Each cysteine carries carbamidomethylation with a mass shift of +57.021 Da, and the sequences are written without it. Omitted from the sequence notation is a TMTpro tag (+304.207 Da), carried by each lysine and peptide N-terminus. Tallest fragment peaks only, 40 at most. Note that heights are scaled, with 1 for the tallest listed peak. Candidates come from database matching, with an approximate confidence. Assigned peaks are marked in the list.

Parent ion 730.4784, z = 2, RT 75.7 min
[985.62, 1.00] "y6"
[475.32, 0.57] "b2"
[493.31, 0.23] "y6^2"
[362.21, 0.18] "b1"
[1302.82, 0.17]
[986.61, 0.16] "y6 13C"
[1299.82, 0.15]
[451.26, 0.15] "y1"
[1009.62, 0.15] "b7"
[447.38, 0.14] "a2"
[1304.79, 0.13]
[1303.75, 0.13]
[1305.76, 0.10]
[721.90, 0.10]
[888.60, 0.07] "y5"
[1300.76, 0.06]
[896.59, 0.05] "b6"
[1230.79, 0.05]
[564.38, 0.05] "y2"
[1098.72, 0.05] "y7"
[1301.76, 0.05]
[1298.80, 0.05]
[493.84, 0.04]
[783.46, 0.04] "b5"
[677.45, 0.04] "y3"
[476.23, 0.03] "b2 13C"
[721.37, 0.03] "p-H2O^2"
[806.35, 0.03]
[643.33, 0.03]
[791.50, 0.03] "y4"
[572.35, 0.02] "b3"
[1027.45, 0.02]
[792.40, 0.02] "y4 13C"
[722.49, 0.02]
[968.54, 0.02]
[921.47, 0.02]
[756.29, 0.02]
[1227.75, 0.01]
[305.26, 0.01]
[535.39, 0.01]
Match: GLPPNLLK [0.99]
Modifications: only the fixed ones
Molecular formula: C56[13C]14H120N12[15N]4O16
Calculated monoisotopic mass: 1458.9419 Da
Mass error: +0.2 ppm
Neutral mass: 1458.942 Da
Stretches of unproven order: none

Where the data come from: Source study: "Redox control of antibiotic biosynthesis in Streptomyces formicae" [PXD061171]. Origin (species): Streptomyces formicae. Conditions of this sample: material: whole-cell biomass; medium: SFM agar; time: 5 days growth. For digestion, trypsin was used. Fragmentation: CID; instrument: Orbitrap Eclipse. Fragment masses are of low resolution, good to about 0.5 m/z.